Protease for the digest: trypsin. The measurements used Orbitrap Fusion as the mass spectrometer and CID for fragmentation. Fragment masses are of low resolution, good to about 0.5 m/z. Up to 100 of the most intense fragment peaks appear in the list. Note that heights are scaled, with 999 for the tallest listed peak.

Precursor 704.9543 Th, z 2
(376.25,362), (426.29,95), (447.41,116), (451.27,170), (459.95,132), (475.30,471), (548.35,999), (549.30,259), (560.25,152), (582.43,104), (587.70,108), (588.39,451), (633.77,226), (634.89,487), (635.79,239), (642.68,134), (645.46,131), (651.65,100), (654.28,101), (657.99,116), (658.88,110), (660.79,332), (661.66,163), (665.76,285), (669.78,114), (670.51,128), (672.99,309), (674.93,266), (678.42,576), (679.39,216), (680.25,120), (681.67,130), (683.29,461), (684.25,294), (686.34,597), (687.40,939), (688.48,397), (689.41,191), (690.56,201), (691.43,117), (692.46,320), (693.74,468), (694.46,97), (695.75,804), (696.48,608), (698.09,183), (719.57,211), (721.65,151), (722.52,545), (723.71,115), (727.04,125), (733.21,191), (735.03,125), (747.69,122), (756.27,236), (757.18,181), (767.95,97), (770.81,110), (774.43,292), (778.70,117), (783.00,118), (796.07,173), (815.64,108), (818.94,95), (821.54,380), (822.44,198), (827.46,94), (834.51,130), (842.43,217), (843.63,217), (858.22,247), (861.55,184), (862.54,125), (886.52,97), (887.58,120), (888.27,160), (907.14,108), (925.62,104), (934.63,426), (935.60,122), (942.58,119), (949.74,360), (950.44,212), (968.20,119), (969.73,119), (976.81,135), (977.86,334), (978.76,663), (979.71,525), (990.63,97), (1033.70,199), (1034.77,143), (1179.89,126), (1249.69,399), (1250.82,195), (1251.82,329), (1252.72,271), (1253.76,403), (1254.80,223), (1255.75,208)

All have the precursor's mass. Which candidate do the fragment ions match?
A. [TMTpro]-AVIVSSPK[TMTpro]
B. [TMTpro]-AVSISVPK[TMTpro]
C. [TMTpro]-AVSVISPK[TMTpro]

It is A, [TMTpro]-AVIVSSPK[TMTpro]. Count the b and y ions that match: 13 for A, 7 for B and 10 for C.

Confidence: confident, 99%
Fragment annotation: y1 = 451.27, y2 = 548.35, y4 = 722.52, y5 = 821.54, y6 = 934.63, y7 = 1033.70, b1 = 376.25, b2 = 475.30, b3 = 588.39, b4 = 687.40, b5 = 774.43, b6 = 861.55, a2 = 447.41, p-H2O++ = 695.75, y2 M+1 = 549.30, b4 M+1 = 688.48, y4 M+1 = 723.71, y5 M+1 = 822.44, b6 M+1 = 862.54, y6 M+1 = 935.60, y7 M+1 = 1034.77